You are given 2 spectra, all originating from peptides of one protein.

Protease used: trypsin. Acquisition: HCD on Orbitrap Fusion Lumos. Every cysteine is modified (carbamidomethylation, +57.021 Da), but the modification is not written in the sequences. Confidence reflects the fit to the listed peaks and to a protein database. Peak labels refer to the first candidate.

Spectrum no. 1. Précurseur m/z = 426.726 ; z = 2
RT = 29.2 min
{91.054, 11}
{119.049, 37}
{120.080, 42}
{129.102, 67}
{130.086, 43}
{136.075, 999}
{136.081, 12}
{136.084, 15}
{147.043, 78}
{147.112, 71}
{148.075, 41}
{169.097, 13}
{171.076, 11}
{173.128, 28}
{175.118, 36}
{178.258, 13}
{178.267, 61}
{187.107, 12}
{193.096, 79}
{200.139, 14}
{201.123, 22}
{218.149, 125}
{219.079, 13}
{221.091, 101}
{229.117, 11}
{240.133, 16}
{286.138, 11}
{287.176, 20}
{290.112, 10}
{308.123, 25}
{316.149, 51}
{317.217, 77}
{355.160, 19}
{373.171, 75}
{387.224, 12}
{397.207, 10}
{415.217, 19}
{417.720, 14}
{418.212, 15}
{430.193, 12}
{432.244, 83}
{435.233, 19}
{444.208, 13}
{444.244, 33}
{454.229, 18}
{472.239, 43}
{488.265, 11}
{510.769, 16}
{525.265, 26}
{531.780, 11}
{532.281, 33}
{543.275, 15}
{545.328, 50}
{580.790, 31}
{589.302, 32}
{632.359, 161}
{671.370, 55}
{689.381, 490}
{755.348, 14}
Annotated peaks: y1 +K 147.112, y2 +A 218.149, y3 +V 317.217, y4 +D 432.244, y5 +L 545.328, y6 +S 632.359, y7 +G 689.381, b2 +YG 221.091, b3 +S 308.123, y1-H2O 129.102, y1-NH3 130.086, y2-H2O 200.139, y2-NH3 201.123, y4-NH3 415.217, y7-H2O 671.370, b3-H2O 290.112, a2 193.096, parent-H2O 2+ 417.720, parent-NH3 2+ 418.212, int LD 229.117, int DVA 286.138, int SLD 316.149, int GSLD 373.171, Imm-Y 136.075
Peptide call: YGSLDVAK (firm, 99%)

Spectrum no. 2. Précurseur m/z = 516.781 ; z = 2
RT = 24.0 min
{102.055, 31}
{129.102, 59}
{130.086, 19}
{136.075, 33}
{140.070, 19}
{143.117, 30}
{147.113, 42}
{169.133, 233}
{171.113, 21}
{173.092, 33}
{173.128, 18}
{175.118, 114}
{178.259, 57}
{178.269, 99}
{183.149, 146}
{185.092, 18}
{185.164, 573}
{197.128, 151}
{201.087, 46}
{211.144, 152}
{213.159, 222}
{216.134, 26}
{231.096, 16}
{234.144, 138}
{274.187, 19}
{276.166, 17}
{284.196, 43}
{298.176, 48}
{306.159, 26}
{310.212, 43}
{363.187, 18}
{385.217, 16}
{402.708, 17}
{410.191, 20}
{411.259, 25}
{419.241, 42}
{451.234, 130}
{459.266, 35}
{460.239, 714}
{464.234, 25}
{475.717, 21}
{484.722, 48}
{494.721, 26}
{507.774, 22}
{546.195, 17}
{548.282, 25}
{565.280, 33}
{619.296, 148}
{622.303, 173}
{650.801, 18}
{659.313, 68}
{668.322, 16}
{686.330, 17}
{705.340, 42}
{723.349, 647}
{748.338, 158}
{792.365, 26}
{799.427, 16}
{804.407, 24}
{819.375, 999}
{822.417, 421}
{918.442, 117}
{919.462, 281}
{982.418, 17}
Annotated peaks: y1 +K 147.113, y2 +S 234.144, y3 +E 363.187, y4 +T 464.234, y5 +T 565.280, y6 +G 622.303, y7 +T 723.349, y8 +V 822.417, y9 2+ +P 460.239, b2 +LP 211.144, b3 +V 310.212, b4 +T 411.259, y1-H2O 129.102, y1-NH3 130.086, y2-H2O 216.134, y7-H2O 705.340, y8-H2O 804.407, y8-H2O 2+ 402.708, y9-H2O 2+ 451.234, a2 183.149, parent-H2O 2+ 507.774, int PV-CO 169.133, int PV 197.128, int TE 231.096, int PVT 298.176, Imm-E 102.055
Peptide call: LPVTGTTESK (firm, 99%)

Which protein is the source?
Ankyrin 2 (ANK2, A0A2I3MZ30, Papio anubis).